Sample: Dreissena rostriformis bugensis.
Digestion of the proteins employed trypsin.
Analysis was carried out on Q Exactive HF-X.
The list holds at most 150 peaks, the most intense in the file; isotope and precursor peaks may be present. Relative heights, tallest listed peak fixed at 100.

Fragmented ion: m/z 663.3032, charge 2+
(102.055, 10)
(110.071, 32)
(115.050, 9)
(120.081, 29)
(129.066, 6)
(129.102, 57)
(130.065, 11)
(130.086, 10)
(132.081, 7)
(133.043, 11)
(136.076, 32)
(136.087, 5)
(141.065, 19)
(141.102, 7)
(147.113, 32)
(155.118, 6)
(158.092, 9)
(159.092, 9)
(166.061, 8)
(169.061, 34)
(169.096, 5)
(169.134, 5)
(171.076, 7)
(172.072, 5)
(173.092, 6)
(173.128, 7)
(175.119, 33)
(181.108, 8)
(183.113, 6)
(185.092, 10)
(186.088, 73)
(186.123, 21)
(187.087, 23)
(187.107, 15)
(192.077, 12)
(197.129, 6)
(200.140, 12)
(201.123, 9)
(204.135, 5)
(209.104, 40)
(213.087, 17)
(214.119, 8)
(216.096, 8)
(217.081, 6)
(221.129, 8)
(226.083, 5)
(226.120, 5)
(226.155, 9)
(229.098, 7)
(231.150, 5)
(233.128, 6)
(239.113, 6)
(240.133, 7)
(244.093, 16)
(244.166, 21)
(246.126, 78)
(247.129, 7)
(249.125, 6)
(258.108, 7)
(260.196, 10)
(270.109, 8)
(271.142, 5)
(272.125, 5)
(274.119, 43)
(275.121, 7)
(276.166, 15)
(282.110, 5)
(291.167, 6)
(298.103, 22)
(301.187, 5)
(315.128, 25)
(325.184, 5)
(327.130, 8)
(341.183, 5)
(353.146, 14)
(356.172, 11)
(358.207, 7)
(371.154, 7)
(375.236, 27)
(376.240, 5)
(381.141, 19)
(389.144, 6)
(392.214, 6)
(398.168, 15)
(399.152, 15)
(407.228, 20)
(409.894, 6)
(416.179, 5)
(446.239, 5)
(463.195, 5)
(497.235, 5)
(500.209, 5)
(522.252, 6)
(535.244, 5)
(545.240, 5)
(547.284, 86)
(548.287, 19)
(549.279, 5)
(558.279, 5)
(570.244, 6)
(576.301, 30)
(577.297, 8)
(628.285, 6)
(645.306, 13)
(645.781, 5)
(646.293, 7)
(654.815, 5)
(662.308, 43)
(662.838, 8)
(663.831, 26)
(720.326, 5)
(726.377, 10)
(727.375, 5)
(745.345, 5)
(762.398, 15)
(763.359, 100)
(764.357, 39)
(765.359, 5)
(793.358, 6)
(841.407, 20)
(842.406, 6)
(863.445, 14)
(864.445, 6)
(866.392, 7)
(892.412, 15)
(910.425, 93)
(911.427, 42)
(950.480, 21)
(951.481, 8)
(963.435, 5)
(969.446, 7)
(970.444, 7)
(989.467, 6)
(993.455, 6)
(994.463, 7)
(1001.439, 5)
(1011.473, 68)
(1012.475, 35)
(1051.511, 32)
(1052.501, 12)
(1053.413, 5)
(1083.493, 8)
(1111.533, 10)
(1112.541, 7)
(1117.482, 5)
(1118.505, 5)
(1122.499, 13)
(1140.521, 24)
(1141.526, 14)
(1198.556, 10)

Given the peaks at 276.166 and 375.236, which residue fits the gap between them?
Gap 99.070: valine (V), residue mass 99.068.

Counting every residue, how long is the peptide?
Length: 12 residues.

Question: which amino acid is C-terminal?
Residue: arginine (R).

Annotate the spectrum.
763.359 y_7+; 910.425 y_8+; 547.284 y_5+; 186.088 b_2+; 1011.473 y_9+; 911.427 y_8+ M+1; 764.357 y_7+ M+1; 1012.475 y_9+ M+1; 169.061 b_2-NH3+; 175.119 y_1+; 120.081 immonium F; 375.236 y_3+; 315.128 b_3+; 1140.521 y_10+; 298.103 b_3-NH3+; 548.287 y_5+ M+1; 244.093 internal-NE; 398.168 b_4-H2O+; 399.152 b_4-NH3+; 276.166 y_2+; 892.412 y_8-H2O+; 1141.526 y_10+ M+1; 1122.499 y_10-H2O+; 102.055 immonium E; 158.092 a_2+; 201.123 internal-VT; 221.129 internal-TF-CO; 216.096 internal-NE-CO; 358.207 y_3-NH3+; 173.128 internal-VT-CO; 993.455 y_9-H2O+; 217.081 internal-TD; 183.113 internal-VT-H2O; 249.125 internal-TF; 272.125 internal-GDV; 376.240 y_3+ M+1; 226.083 internal-NE-H2O; 765.359 y_7+ M+2; 416.179 b_4+; 545.240 b_5-H2O+; 745.345 y_7-H2O+; 497.235 y_9-H2O++

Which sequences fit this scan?
ANETFTDGDVTR, 99%
Likely co-fragmented peptide: KFGC(+57.02)TEFVNPK [z=2] - 147.113 y_1+; 244.166 y_2+; 969.446 b_8+; 994.463 y_8+; 1083.493 b_9+; 1198.556 y_10+